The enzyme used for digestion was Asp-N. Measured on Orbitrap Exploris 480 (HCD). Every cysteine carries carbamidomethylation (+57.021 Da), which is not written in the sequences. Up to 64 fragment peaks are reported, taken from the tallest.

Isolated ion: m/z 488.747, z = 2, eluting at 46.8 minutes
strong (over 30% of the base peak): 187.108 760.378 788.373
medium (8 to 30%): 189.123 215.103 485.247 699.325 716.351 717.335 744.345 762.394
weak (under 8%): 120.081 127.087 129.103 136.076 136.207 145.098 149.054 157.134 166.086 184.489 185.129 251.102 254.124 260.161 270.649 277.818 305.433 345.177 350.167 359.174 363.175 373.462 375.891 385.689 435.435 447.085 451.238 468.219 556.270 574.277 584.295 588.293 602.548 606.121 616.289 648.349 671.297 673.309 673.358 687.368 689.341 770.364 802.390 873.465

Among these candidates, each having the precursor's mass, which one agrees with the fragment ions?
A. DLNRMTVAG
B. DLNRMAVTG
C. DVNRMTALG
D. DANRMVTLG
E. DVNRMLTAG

It is C, DVNRMTALG.

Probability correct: 99%
Peak labels: {"788.373": "b7", "760.378": "a7", "187.108": "a2", "189.123": "y2", "717.335": "b6", "762.394": "y7", "699.325": "b6-H2O", "215.103": "b2", "485.247": "b4", "616.289": "b5", "157.134": "AL-CO internal", "350.167": "b6-H2O++", "770.364": "b7-H2O", "185.129": "AL internal", "689.341": "a6", "468.219": "b4-NH3", "588.293": "a5", "359.174": "b6++", "260.161": "y3", "648.349": "y6", "385.689": "b7-H2O++"}